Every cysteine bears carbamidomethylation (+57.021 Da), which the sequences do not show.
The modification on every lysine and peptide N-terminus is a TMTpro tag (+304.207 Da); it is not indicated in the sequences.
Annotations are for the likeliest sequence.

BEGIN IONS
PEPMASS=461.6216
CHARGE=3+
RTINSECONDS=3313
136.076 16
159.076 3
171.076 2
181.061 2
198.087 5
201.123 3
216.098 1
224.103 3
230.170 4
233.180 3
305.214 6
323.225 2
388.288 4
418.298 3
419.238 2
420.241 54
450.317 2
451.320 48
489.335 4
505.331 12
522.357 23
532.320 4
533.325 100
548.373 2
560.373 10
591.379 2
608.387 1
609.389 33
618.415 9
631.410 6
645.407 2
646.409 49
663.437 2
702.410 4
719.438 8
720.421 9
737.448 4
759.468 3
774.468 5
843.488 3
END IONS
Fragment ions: 159.076 SA internal, 198.087 QS-H2O internal, 216.098 QS internal, 305.214 whole tag, 420.241 b1, 451.320 y1, 505.331 a2, 522.357 y2, 533.325 b2, 591.379 y3-H2O, 609.389 y3, 618.415 a3, 646.409 b3, 719.438 y4-H2O, 720.421 y4-NH3, 737.448 y4, 774.468 b4, 843.488 b5-H2O
Candidate sequences:
- DLLQSAK [0.99]
Molecular formula: C49[13C]14H109N11[15N]4O18
Theoretical neutral mass: 1381.8426 Da
Backbone bonds with an ion: 6 of 6
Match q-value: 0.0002
Protein match: Amino acid transporter heavy chain SLC3A2 (Slc3a2, Q794F9)
Neutral mass: 1381.843 Da
Order not fixed by the main ion series: none

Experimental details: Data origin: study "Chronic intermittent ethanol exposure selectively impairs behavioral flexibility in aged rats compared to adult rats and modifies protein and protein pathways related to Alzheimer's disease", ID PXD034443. Derived from Rattus norvegicus. Experimental condition: material: hippocampus; time: aged (70 weeks old at start); tmt mix: ethanol gavage and water gavage rats; fraction: 8. enzyme=trypsin. Instrument | Q Exactive HF.